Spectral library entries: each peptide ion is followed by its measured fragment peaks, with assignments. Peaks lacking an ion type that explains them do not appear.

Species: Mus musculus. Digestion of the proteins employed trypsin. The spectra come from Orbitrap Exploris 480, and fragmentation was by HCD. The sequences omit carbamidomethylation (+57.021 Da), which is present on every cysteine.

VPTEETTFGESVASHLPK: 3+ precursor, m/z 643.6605
[110.071:74.62] imm H
[120.081:100.00] imm F
[129.103:60.85] y1-H2O
[130.087:13.52] y1-NH3
[147.112:51.84] y1
[169.134:29.95] a2
[197.129:24.22] b2
[244.166:46.46] y2
[298.179:12.01] b3
[409.219:14.50] ASHL internal
[419.743:29.75] y8++
[512.778:14.84] y10++
[581.338:38.18] y5
[610.637:91.02] y17+++
[652.378:77.69] y6
[740.349:22.52] b7-H2O
[751.454:27.19] y7
[751.879:17.65] y14++
[816.403:28.89] y15++
[838.483:49.19] y8
[866.926:33.80] y16++
[867.425:39.38] y16++ 13C
[905.441:14.45] b8
[915.439:31.26] y17++
[962.456:20.50] b9
[967.508:19.65] y9
[1024.548:36.75] y10
[1160.528:17.16] b11-H2O
[1171.612:14.75] y11
Reliability: 0.99

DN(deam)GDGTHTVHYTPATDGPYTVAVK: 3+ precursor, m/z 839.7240
[110.071:18.29] imm H
[129.101:7.25] y1-H2O
[130.086:5.82] y1-NH3
[136.076:17.12] imm Y
[141.102:5.88] PA-CO internal
[147.113:15.43] y1
[169.096:9.92] PA internal
[203.065:4.82] a2
[231.060:5.50] b2
[246.181:10.65] y2
[270.142:6.49] TPA internal
[288.081:5.40] b3
[317.214:8.25] y3
[402.174:5.02] HYT internal
[403.105:6.98] b4
[416.284:4.03] y4
[509.198:5.14] b10-H2O++
[518.210:50.61] b10++
[599.740:31.39] b11++
[600.808:10.87] y12-H2O++
[609.823:56.13] y12++
[641.260:35.81] b12-H2O++
[650.266:73.58] b12++
[660.349:11.81] y13++
[698.235:4.88] b7
[698.782:6.97] b13++
[734.301:9.37] b14++
[776.325:4.46] b15-NH3++
[777.451:12.40] y7
[799.280:5.99] b8
[833.337:4.06] b16-H2O++
[833.722:14.26] precursor-H2O+++
[834.054:27.69] precursor-NH3+++
[842.335:7.50] b16++
[861.840:4.29] b17-H2O++
[870.847:9.37] b17++
[880.329:6.31] b9-H2O
[898.351:15.98] b9
[949.496:18.26] y9
[1000.916:4.70] b19++
[1035.413:23.29] b10
[1042.423:6.35] b20-H2O++
[1042.932:10.90] b20-NH3++
[1050.544:34.54] y10
[1121.592:14.13] y11
[1198.485:13.56] b11
[1218.638:100.00] y12
[1281.515:18.04] b12-H2O
[1282.485:9.70] b12-NH3
[1299.521:22.27] b12
[1319.688:13.66] y13
Reliability: 0.98